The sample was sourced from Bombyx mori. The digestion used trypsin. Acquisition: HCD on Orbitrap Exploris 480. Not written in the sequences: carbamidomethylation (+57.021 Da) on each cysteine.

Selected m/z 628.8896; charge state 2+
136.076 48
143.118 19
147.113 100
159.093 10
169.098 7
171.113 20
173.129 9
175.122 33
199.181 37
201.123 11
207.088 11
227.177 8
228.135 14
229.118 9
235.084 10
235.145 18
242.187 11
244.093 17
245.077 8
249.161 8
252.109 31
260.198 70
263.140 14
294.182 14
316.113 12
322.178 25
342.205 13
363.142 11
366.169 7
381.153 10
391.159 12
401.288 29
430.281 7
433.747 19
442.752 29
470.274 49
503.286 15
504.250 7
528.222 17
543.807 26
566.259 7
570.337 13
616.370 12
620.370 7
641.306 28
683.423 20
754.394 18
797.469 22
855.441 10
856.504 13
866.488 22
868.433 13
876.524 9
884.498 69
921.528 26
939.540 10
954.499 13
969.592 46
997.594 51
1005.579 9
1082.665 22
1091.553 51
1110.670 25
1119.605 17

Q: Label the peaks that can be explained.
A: 147.113 -> y1; 260.198 -> y2; 884.498 -> b8; 442.752 -> b8 2+; 1110.670 -> b10; 1082.665 -> y10-H2O; 797.469 -> b7; 866.488 -> b8-H2O; 683.423 -> b6; 433.747 -> b8-H2O 2+; 856.504 -> a8; 570.337 -> b5; 242.187 -> y2-H2O

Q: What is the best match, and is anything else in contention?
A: RAQITLNSILK
Match confidence: 99%
Another precursor seems to contribute: HNEFILNELK (2+, m/z 628.84): 252.109 -> b2; 381.153 -> b3; 503.286 -> y4; 528.222 -> b4; 616.370 -> y5; 641.306 -> b5; 754.394 -> b6; 868.433 -> b7; 876.524 -> y7; 1119.605 -> y9